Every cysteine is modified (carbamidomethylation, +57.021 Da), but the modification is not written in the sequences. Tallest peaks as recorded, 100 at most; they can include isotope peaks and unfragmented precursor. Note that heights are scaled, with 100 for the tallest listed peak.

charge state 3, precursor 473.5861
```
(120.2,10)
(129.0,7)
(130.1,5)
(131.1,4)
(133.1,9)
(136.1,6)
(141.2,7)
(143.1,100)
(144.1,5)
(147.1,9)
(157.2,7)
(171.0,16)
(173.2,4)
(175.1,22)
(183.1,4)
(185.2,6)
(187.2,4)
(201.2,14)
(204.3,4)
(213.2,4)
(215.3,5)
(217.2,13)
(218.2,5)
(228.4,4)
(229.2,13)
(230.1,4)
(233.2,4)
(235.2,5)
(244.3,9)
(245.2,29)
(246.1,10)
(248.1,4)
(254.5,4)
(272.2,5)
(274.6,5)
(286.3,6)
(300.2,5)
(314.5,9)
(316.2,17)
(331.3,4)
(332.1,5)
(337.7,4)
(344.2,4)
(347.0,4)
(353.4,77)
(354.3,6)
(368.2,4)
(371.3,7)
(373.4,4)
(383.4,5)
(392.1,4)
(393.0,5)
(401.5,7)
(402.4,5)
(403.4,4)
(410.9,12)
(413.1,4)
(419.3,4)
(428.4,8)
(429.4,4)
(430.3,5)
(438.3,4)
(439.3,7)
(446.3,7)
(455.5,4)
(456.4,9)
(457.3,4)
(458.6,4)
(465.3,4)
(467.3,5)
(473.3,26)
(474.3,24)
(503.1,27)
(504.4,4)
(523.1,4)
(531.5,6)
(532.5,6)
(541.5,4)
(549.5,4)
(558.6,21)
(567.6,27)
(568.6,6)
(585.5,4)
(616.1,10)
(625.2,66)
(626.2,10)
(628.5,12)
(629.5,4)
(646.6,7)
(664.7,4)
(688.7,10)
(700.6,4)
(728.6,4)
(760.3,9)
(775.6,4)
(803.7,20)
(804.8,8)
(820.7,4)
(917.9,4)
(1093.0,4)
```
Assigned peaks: 120.2: imm F, 143.1: a2, 171.0: b2, 175.1: y1, 331.3: y2, 353.4: y5++, 410.9: y6++, 503.1: y8++, 567.6: y9++, 625.2: y10++
Suggested sequence: GLDEAIDFINRR 0.99
Modified residues: none
Molecular formula: C61H99N19O20
Calculated mass: 1417.7314 Da
Mass error: +3.6 ppm
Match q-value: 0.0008
Order not shown by the fragments: G1-L2, A5-I6, F8-N10

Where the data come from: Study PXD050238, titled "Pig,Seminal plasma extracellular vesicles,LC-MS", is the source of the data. The specimen is from Sus scrofa domesticus. Proteomics of seminal plasma extracellular vesicles from boars with extremely high or low sperm motility, to find protein biomarkers related to sperm motility. Twelve boars were studied, six per motility group. Sample details: strain: Yorkshire; material: seminal plasma extracellular vesicles; extract: ultracentrifugation-isolated vesicles, urea lysis, FASP trypsin digest. Digest: trypsin. MS instrument: Orbitrap Fusion | fragmentation: HCD. Fragment tolerance: 0.5 m/z.